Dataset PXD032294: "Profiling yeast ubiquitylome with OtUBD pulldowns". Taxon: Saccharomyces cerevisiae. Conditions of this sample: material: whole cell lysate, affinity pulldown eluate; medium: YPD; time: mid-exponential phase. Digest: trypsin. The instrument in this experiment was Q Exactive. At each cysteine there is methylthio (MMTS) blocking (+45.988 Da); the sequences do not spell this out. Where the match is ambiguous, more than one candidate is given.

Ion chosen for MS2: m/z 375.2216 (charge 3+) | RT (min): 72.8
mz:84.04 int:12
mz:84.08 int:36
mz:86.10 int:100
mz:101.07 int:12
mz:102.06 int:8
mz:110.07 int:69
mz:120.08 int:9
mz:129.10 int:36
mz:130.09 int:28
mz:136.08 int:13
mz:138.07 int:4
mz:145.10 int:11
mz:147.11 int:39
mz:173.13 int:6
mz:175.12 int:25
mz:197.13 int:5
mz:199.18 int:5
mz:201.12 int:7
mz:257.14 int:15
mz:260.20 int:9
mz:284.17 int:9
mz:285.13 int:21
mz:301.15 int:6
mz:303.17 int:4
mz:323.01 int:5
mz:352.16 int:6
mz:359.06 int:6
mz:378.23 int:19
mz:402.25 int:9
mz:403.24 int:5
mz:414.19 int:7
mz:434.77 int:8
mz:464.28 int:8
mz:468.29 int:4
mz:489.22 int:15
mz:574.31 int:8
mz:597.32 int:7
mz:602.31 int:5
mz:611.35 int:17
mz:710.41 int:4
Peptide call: TAQLIEALHK
Probability: 99%
Modifications: none
Calculated monoisotopic mass: 1122.6397 Da
Precursor error: +2.9 ppm
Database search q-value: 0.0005
Protein match: Multisite-specific tRNA:(cytosine-C(5))-methyltransferase (NCL1, P38205)
Protein's organism: Saccharomyces cerevisiae
Measured neutral mass: 1122.643 Da
Order not shown by the fragments: T1-Q3, A7-L8
Identified fragments:
immonium E-H2O 84.04
immonium K-NH3 84.08
immonium L/I 86.10
immonium Q 101.07
immonium E 102.06
immonium H 110.07
y1-H2O 129.10
y1-NH3 130.09
a2 145.10
y1 147.11
y2 284.17
b3 301.15
y4 468.29
y5 597.32
y6 710.41